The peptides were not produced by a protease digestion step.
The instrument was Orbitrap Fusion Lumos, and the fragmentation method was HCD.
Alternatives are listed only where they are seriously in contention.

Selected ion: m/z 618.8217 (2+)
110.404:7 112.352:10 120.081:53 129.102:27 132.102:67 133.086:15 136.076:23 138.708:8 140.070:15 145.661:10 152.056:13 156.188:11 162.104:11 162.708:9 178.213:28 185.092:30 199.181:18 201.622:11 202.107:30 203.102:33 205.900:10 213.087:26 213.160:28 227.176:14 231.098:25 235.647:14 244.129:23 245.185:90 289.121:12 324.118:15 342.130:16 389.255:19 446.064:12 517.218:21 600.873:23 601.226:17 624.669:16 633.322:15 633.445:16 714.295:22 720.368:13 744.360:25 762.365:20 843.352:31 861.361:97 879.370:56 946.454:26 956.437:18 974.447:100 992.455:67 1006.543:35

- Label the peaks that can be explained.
  132.102 → y1 +L
245.185 → y2 +L
1006.543 → y8
231.098 → b2 +ET
879.370 → b7
992.455 → b8 +L
227.176 → y2-H2O
213.087 → b2-H2O
342.130 → b3-H2O
714.295 → b6-H2O
861.361 → b7-H2O
974.447 → b8-H2O
203.102 → a2
244.129 → internal-DK
389.255 → internal-KFL
120.081 → immonium F

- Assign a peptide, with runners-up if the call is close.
  ETEEDKFLLL - 0.99

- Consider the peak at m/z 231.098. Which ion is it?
  At m/z 231.098 the ion is b2, which denotes the first 2 residues (ET), charge 1+.

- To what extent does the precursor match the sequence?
  By calculation the m/z is 618.8215, which means an error of +0.3 ppm.